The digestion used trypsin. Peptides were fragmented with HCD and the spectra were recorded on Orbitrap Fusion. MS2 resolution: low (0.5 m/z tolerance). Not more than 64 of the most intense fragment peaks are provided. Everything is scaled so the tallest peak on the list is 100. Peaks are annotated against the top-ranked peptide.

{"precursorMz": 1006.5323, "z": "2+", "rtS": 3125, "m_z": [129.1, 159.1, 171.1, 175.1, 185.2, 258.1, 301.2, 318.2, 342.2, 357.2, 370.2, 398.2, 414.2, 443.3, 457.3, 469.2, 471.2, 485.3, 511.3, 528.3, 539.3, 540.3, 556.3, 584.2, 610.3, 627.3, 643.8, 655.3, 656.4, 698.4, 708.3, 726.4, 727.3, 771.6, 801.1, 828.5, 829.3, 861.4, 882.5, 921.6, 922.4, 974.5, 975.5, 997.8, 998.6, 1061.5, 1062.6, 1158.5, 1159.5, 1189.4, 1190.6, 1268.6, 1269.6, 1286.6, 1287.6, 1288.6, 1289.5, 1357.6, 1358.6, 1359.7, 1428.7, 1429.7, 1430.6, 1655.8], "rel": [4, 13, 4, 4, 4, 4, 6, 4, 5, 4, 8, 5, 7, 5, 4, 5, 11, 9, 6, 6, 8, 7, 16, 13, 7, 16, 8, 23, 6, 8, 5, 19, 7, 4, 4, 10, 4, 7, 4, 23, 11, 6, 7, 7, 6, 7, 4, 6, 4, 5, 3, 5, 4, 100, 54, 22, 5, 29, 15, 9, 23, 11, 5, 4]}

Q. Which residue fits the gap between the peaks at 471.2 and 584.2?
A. Difference 113.0, in line with leucine or isoleucine (L/I) (residue mass 113.1).

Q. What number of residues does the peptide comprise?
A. Length: 21 residues.

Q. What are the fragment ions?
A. 861.4 y8, 974.5 y9, 1061.5 y10, 1286.6 y13, 643.8 y13++, 1357.6 y14, 1428.7 y15, 771.6 y16++, 1655.8 y18, 828.5 y18++, 921.6 y19++, 171.1 b2, 357.2 b3, 414.2 b4, 471.2 b5, 584.2 b6, 655.3 b7, 726.4 b8, 129.1 y1-H2O, 258.1 y2-H2O, 1268.6 y13-H2O, 708.3 b8-H2O, 443.3 a5, 556.3 a6, 627.3 a7, 698.4 a8, 159.1 imm. W, 656.4 b7 13C, 727.3 b8 13C, 1062.6 y10 13C, 1287.6 y13 13C, 1358.6 y14 13C, 1429.7 y15 13C

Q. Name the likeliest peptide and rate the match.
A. AVWGGLAAPGASLGSGRVEEK (99%)

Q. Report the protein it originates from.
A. tRNA (guanosine(18)-2'-O)-methyltransferase TARBP1 (TARBP1, Q13395), residues 209 to 229.

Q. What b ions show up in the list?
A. b2, b3, b4, b5, b6, b7 and b8.

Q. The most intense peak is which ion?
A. m/z 1286.6 is due to y13, that is, the last 13 residues (PGASLGSGRVEEK), charge 1+.

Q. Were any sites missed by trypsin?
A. Total missed: 1 (after R17).